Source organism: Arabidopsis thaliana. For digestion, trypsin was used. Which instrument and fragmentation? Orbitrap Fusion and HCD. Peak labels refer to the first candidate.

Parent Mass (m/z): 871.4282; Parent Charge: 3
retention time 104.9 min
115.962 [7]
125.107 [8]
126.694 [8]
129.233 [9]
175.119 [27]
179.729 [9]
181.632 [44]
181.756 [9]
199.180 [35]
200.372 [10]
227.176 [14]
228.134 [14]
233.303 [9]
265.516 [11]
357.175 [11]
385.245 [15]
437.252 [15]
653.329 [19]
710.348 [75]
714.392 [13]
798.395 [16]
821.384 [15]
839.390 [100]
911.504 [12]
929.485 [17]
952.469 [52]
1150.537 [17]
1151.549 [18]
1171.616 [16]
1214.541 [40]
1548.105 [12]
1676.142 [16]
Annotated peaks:
  175.12 y1+
  199.18 a2+
  227.18 b2+
  228.13 internal NL
  357.18 internal LEN
  385.25 b4+
  437.25 y3+
  653.33 y5+
  710.35 y6+
  714.39 b7+
  821.38 y7-H2O+
  839.39 y7+
  929.49 b9+
  952.47 y8+
  1150.54 y10-CH4SO+
  1151.55 y10-CH4SO+ isotope
  1171.62 b11+
  1214.54 y10+
Interpretation: ILTGLTDSQLENLDM[Oxidation]IEGSEYVR, 0.99
Calculated mass: 2611.2687 Da
Bond coverage: 12 of 22
Observed mass: 2611.263 Da